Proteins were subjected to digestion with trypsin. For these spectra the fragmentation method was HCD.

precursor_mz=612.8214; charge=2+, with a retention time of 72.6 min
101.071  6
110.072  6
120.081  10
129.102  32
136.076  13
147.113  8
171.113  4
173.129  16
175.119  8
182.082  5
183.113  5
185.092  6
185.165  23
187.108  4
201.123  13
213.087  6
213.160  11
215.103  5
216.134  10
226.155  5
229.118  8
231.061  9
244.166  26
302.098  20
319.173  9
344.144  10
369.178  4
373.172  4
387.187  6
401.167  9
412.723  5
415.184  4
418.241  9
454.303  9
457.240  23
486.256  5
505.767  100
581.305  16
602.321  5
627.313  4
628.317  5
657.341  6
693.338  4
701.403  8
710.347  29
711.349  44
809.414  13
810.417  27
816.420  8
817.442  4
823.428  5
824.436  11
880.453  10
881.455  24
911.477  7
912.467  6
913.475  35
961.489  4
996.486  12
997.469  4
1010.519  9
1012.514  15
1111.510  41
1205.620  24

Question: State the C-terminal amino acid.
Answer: R = arginine.

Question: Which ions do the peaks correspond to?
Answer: 175.119 is y(1) +R; 602.321 is y(5); 816.420 is y(7) +DV; 913.475 is y(8) +P; 457.240 is y(8)++; 1010.519 is y(9) +P; 505.767 is y(9)++; 215.103 is b(2) +VD; 187.108 is a(2); 344.144 is internal DVE; 101.071 is imm Q

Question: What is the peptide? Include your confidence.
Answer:
  VDPPDVEQLGR (90%)

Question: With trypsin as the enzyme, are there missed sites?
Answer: No missed cleavages.